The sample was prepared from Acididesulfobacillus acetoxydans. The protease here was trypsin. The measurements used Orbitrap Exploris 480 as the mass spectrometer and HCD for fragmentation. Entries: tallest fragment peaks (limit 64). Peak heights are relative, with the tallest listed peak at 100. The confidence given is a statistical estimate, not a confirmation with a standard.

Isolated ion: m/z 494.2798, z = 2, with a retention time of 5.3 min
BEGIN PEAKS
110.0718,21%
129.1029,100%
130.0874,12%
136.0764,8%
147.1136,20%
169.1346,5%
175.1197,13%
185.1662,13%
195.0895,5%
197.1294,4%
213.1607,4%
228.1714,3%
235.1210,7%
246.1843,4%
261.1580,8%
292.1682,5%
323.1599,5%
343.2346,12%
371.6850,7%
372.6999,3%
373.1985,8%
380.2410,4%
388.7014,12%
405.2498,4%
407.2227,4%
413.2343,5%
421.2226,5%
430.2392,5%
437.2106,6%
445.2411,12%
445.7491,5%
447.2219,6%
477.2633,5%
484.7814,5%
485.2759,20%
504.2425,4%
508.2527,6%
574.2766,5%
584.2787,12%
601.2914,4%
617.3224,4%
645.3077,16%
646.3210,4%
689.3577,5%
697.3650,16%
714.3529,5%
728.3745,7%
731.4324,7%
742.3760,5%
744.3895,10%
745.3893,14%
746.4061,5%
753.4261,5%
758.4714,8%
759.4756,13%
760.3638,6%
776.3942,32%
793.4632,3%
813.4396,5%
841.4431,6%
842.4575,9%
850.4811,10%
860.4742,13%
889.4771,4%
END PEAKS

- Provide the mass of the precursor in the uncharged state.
  Result 986.545 Da; calc: (m/z − 1.00728) × 2.

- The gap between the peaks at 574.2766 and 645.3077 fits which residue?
  The separation is 71.0311, consistent with alanine (A) at residue mass 71.0371.

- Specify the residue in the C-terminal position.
  That is lysine (K).

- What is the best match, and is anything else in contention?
  HGLEHAPVK
Confidence: 0.90

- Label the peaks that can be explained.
  147.1136 [y1] | 246.1843 [y2] | 343.2346 [y3] | 793.4632 [y7] | 850.4811 [y8] | 195.0895 [b2] | 437.2106 [b4] | 574.2766 [b5] | 645.3077 [b6] | 323.1599 [b6²⁺] | 742.3760 [b7] | 371.6850 [b7²⁺] | 841.4431 [b8] | 421.2226 [b8²⁺] | 129.1029 [y1-H2O] | 130.0874 [y1-NH3] | 228.1714 [y2-H2O] | 617.3224 [a6] | 813.4396 [a8] | 485.2759 [precursor-H2O²⁺] | 110.0718 [Imm-H]

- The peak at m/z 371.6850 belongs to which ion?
  The identity of the m/z 371.6850 peak is b7²⁺: the first 7 residues (HGLEHAP), charge 2+.

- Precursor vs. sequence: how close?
  The theoretical m/z is 494.2722, which gives an error of +15.5 ppm.